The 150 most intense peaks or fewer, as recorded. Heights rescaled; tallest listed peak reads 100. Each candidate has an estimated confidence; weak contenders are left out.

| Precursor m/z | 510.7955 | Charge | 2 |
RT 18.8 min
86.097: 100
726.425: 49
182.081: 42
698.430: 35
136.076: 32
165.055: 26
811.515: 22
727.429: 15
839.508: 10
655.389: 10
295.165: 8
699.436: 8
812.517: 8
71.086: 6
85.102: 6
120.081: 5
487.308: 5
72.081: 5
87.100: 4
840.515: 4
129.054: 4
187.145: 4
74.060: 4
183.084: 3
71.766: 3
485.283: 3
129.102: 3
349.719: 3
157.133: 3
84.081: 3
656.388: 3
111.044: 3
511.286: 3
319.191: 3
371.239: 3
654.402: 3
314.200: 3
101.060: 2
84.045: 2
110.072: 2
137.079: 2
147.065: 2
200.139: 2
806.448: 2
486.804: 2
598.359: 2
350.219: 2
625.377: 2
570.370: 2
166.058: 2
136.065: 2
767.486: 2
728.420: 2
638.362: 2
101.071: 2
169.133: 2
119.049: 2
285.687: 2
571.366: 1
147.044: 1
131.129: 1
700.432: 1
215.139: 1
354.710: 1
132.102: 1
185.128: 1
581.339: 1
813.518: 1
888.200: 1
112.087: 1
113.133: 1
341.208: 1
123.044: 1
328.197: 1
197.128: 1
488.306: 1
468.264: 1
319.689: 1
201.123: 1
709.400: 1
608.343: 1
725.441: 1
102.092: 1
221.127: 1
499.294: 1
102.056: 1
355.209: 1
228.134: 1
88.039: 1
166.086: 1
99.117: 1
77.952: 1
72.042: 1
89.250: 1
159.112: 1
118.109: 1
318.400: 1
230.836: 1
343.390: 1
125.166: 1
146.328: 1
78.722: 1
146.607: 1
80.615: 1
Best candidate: TLRNLGALY
Confidence: 99%
Mods: none
Theoretical neutral mass: 1019.5764 Da
Precursor mass error: +0.1 ppm
Bond coverage: 6 of 8
Source protein: Kinesin light chain 4 (KLC4, Q9NSK0)
Explained peaks: 74.060 (a1) | 86.097 (imm(L/I)) | 87.100 (imm(L/I) iso1) | 112.087 (imm(R-NH3)) | 136.076 (imm(Y)) | 137.079 (imm(Y) iso1) | 157.133 (AL-CO internal) | 182.081 (y1) | 183.084 (y1 iso1) | 185.128 (AL internal) | 187.145 (a2) | 197.128 (b2-H2O) | 200.139 (NL-CO internal) | 215.139 (b2) | 228.134 (NL internal) | 295.165 (y2) | 319.191 (b6-H2O++) | 328.197 (b6++) | 354.710 (b7-H2O++) | 355.209 (b7-H2O++ iso1) | 371.239 (b3) | 485.283 (b4) | 581.339 (b5-NH3) | 638.362 (b6-NH3) | 655.389 (b6) | 656.388 (b6 iso1) | 698.430 (a7) | 699.436 (a7 iso1) | 709.400 (b7-NH3) | 726.425 (b7) | 727.429 (b7 iso1) | 806.448 (y7) | 811.515 (a8) | 812.517 (a8 iso1) | 813.518 (a8 iso2) | 839.508 (b8) | 840.515 (b8 iso1)

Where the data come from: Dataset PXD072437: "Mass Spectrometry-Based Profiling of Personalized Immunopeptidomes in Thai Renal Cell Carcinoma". The sample originates from Homo sapiens. Digestion: none; peptides measured without protease treatment. Measured on Q Exactive HF.